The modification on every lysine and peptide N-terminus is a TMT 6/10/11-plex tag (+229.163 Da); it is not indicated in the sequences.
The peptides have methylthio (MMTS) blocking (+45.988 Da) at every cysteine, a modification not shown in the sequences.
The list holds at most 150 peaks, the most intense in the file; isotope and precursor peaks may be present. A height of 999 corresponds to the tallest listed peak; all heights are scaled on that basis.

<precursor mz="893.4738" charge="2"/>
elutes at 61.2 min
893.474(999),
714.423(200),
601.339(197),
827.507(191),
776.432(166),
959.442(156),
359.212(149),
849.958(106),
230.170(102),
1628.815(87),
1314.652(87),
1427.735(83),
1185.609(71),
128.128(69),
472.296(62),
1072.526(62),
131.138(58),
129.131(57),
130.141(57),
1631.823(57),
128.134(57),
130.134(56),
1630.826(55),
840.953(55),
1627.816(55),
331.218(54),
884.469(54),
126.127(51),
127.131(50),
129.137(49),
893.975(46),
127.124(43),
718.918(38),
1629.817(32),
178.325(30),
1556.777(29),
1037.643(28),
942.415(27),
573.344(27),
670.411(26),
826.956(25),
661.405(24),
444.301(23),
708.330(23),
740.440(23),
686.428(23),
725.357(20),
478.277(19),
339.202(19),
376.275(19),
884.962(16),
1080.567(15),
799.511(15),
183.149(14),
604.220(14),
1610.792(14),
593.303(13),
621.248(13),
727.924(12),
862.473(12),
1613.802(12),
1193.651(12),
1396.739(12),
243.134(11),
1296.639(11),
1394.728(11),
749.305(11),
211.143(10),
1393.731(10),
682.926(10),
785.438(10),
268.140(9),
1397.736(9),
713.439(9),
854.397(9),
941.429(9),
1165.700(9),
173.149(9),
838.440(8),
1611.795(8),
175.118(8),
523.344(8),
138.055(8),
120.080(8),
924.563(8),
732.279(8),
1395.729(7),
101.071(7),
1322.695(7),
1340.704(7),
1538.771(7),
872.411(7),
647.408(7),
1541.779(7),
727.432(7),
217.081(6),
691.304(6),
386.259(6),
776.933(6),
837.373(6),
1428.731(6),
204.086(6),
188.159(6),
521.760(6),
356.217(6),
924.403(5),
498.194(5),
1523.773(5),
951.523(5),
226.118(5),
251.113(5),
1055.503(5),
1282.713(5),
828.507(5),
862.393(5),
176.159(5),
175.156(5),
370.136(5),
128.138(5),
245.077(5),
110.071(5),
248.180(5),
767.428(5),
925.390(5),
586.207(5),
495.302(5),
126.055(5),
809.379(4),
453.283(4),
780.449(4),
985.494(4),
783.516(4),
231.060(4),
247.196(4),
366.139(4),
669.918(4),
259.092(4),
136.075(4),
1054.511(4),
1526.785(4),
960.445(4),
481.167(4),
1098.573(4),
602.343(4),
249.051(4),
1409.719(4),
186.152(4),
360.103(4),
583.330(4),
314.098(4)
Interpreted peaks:
621.248: y5
749.305: y6 +Q
862.393: y7 +L
959.442: y8 +P
1072.526: y9 +I
1185.609: y10 +I
593.303: y10(2+)
1314.652: y11 +E
1427.735: y12 +I
359.212: b1 +E
472.296: b2 +I
601.339: b3 +E
714.423: b4 +I
827.507: b5 +I
924.563: b6 +P
1037.643: b7 +L
1165.700: b8 +Q
661.405: b9(2+) +R
718.918: b10(2+) +D
776.432: b11(2+) +D
840.953: b12(2+) +E
217.081: y2-H2O
604.220: y5-NH3
732.279: y6-NH3
941.429: y8-H2O
942.415: y8-NH3
1054.511: y9-H2O
1055.503: y9-NH3
1296.639: y11-H2O
1409.719: y12-H2O
583.330: b3-H2O
767.428: b11-H2O(2+)
331.218: a1
444.301: a2
573.344: a3
686.428: a4
799.511: a5
884.469: prec-H2O(2+)
893.474: prec(2+)
183.149: internal IP-CO
211.143: internal IP
231.060: internal DD
243.134: internal IE
245.077: internal DE
339.202: internal PLQ
356.217: internal IEI
360.103: internal DDE
495.302: internal PLQR
725.357: internal PLQRDD
101.071: immonium Q
230.170: tag ion
126.127: reporter
127.124: reporter
127.131: reporter
128.128: reporter
128.134: reporter
128.138: reporter
129.131: reporter
129.137: reporter
130.134: reporter
130.141: reporter
131.138: reporter
602.343: b3+i
776.933: b11(2+)+i
828.507: b5+i
893.975: prec(2+)+i
960.445: y8+i
1428.731: y12+i
Ranked matches:
* EIEIIPLQRDDES 99%
Formula: C74[13C]4H129N18[15N]O28
Calculated mass: 1784.9359 Da
Precursor mass error: -1.6 ppm
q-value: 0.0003
From protein: Inositol monophosphatase 1 (Impa1, O55023)
Residues: 265-277
Organism: Mus musculus
Stretches of unproven order: none

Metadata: The sample was obtained from Mus musculus. The proteins underwent trypsin digestion. The instrument in this experiment was Orbitrap Fusion Lumos.